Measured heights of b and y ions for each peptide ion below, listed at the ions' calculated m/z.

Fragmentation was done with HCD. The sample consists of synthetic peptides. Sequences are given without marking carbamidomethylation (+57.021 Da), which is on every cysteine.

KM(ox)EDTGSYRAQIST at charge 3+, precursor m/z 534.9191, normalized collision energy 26
120.0655,0.35 [y1]
207.0975,0.29 [y2]
276.1376,0.02 [b2]
311.1311,0.01 [b5^2]
320.1816,0.02 [y3]
520.2072,0.05 [b4]
542.7401,0.03 [b9^2]
578.2586,0.06 [b10^2]
621.2549,0.02 [b5]
642.2879,0.96 [b11^2]
678.2763,0.03 [b6]
698.8299,1.00 [b12^2]
742.3459,0.43 [b13^2]
765.3083,0.01 [b7]

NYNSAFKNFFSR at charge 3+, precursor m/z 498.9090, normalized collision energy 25
175.1190,0.02 [y1]
262.1510,0.07 [y2]
278.1135,0.13 [b2]
278.6476,0.01 [y4^2]
392.1565,0.02 [b3]
399.7165,0.06 [y6^2]
409.2194,0.16 [y3]
473.2507,0.10 [y7^2]
508.7693,0.12 [y8^2]
552.2853,0.36 [y9^2]
556.2878,0.08 [y4]
609.3067,1.00 [y10^2]
670.3307,0.16 [y5]
690.8384,0.33 [y11^2]
798.4257,0.06 [y6]
945.4941,0.04 [y7]
1016.5312,0.01 [y8]

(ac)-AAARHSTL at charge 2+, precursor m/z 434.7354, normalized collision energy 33
132.1019,0.27 [y1]
185.0921,0.46 [b2]
233.1496,0.42 [y2]
256.1292,0.09 [b3]
275.1483,0.85 [b5^2]
318.6642,0.66 [b6^2]
342.6930,0.08 [y6^2]
369.1881,0.29 [b7^2]
412.2303,1.00 [b4]
457.2405,0.14 [y4]
549.2892,0.92 [b5]
613.3416,0.31 [y5]
636.3212,0.32 [b6]
684.3787,0.64 [y6]
755.4158,0.98 [y7]

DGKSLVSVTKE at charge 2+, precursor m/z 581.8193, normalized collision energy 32
148.0604,0.09 [y1]
276.1554,0.89 [y2]
301.1506,0.25 [b3]
377.2031,0.75 [y3]
388.1827,0.36 [b4]
476.2715,0.18 [y4]
495.7951,0.24 [y9^2]
501.2667,0.36 [b5]
508.2928,0.04 [b10^2]
524.3058,0.40 [y10^2]
563.3035,0.62 [y5]
600.3351,0.47 [b6]
662.3719,0.51 [y6]
687.3672,0.25 [b7]
775.4560,0.35 [y7]
786.4356,0.20 [b8]
862.4880,1.00 [y8]
887.4833,0.22 [b9]

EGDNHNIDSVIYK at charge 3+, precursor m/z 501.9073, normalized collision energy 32
147.1128,0.40 [y1]
212.1337,0.01 [y3^2]
310.1761,1.00 [y2]
423.2602,0.68 [y3]
491.6967,0.01 [b9^2]
522.3286,0.21 [y4]
544.7904,0.06 [y9^2]
601.8118,0.04 [y10^2]
609.3607,0.62 [y5]
659.3253,0.05 [y11^2]
667.2430,0.04 [b6]
687.8361,0.13 [y12^2]
724.3876,0.61 [y6]
837.4716,0.04 [y7]
951.5146,0.04 [y8]

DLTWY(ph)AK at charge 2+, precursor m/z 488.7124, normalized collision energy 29
147.1128,0.04 [y1]
218.1499,0.07 [y2]
229.1183,0.29 [b2]
324.1331,0.02 [y4^2]
330.1660,0.06 [b3]
374.6569,0.11 [y5^2]
461.1796,0.53 [y3]
647.2589,0.56 [y4]
748.3066,1.00 [y5]